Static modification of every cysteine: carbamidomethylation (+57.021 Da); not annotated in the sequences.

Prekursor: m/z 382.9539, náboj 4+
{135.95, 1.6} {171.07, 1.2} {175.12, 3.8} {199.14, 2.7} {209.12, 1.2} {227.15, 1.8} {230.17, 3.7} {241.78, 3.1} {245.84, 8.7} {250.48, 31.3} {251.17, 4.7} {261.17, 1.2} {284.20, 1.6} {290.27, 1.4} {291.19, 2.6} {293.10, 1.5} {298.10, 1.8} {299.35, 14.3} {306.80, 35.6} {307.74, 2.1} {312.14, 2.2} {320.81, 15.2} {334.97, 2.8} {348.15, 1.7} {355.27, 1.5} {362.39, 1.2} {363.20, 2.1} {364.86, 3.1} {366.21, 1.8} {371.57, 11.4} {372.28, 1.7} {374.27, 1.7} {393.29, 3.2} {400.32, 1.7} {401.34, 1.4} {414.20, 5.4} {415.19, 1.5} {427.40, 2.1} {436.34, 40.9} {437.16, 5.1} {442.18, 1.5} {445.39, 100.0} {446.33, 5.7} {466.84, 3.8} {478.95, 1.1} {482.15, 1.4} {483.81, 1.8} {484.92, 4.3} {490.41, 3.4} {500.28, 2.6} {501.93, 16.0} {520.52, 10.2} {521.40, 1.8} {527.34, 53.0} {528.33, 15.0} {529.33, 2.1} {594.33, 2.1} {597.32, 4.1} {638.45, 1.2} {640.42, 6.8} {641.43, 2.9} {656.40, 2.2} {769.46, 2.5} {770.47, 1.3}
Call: LHYLLEYPHTSR (prob. 0.99)
Mass error: +2.0 ppm
Share of listed intensity explained: 63%
Bond coverage: 9 of 11
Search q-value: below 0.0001
Stretches of unproven order: L1-H2, T10-S11
Annotated peaks:
175.12 y1
251.17 b2
299.35 y5^2
320.81 b5^2
363.20 y3
371.57 y6-H2O^2
414.20 b3
415.19 b3 M+1
436.34 y7-H2O^2
445.39 y7^2
500.28 y4
501.93 y8^2
527.34 b4
528.33 b4 M+1
597.32 y5
640.42 b5
641.43 b5 M+1
769.46 b6
770.47 b6 M+1

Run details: Taxonomy: Cutibacterium granulosum DSM 20700. The protein sample was treated with trypsin for digestion. Peptides were fragmented with CID and the spectra were recorded on Orbitrap Fusion Lumos. Fragments were measured at unit resolution, so match them within 0.5 m/z.